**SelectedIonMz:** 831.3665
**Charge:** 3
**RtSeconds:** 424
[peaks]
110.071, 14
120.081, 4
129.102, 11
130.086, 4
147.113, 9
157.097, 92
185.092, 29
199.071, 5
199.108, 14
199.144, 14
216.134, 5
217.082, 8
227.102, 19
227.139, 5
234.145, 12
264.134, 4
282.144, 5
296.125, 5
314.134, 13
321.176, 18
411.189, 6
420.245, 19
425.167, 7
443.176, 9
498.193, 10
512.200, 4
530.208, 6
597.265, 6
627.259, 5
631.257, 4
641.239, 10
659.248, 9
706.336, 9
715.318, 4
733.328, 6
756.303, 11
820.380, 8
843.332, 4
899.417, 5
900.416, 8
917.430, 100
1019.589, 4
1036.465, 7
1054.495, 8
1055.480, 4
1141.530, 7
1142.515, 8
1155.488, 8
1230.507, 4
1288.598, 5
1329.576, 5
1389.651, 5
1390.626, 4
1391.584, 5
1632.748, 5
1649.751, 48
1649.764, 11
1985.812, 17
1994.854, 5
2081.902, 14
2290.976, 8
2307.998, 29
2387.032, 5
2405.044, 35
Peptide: SPPESESEPYTFSHPNNGDVSSK (near certain, 99%)
Share of listed intensity explained: 84%
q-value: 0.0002
Precursor neutral mass: 2491.078 Da
Stretches of unproven order: S7-E8, P9-Y10, N17-D19
Marked peaks: 110.071 is imm(H) | 120.081 is imm(F) | 129.102 is y1-18 | 130.086 is y1-17 | 147.113 is y1 | 157.097 is a2 | 185.092 is b2 | 199.071 is ES-18 internal | 199.108 is PE-28 internal | 216.134 is y2-18 | 217.082 is ES internal | 227.102 is PE internal | 234.145 is y2 | 264.134 is b3-18 | 282.144 is b3 | 296.125 is PES-18 internal | 314.134 is PES internal | 321.176 is y3 | 411.189 is b4 | 420.245 is y4 | 443.176 is PESE internal | 498.193 is PNNGD internal | 530.208 is PESES internal | 597.265 is PNNGDV internal | 627.259 is b6 | 659.248 is PESESE internal | 706.336 is y7 | 733.328 is PYTFSH internal | 820.380 is y8 | 843.332 is b8 | 899.417 is y9-18 | 900.416 is y9-17 | 917.430 is y9 | 1036.465 is y10-18 | 1054.495 is y10 | 1141.530 is y11 | 1288.598 is y12 | 1389.651 is y13 | 1632.748 is y15-17 | 1649.751 is y15 | 1994.854 is y18 | 2081.902 is y19 | 2290.976 is y21-17 | 2307.998 is y21 | 2387.032 is y22-18 | 2405.044 is y22

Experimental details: For digestion, trypsin was used. The instrument in this experiment was Orbitrap Fusion Lumos.